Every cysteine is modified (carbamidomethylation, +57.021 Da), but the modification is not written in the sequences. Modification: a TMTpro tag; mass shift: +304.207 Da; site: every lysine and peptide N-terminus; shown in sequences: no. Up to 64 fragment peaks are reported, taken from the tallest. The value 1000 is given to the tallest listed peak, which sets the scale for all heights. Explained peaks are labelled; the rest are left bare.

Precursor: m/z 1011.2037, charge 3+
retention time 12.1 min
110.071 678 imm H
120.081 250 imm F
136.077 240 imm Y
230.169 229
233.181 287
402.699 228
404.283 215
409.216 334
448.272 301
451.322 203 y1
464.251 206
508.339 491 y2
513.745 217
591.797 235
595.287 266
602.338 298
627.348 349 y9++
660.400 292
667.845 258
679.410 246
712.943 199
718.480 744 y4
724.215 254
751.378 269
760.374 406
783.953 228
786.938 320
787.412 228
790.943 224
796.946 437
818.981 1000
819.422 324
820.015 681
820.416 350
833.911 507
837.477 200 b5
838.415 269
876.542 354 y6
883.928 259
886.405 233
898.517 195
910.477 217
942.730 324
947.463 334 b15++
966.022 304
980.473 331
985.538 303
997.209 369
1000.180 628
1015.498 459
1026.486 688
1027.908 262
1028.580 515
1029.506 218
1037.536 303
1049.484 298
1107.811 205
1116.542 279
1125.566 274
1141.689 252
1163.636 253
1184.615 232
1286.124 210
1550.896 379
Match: AANLYASSPHSDFLDYVSAPIGK - 90%
Modifications: only the fixed ones
Intensity explained: 18%
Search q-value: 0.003
Source protein: Hydroxyacid-oxoacid transhydrogenase, mitochondrial (ADHFE1, Q8IWW8)
Residues: 148-170
Observed mass: 3030.589 Da
Order not fixed by the main ion series: A1-Y5, A6-L14, Y16-V17, S18-A19, P20-I21

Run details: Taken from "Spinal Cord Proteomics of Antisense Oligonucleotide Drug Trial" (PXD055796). Taxonomy: Homo sapiens. Protease used: trypsin. Precursors were fragmented using HCD; instrument: Orbitrap Astral.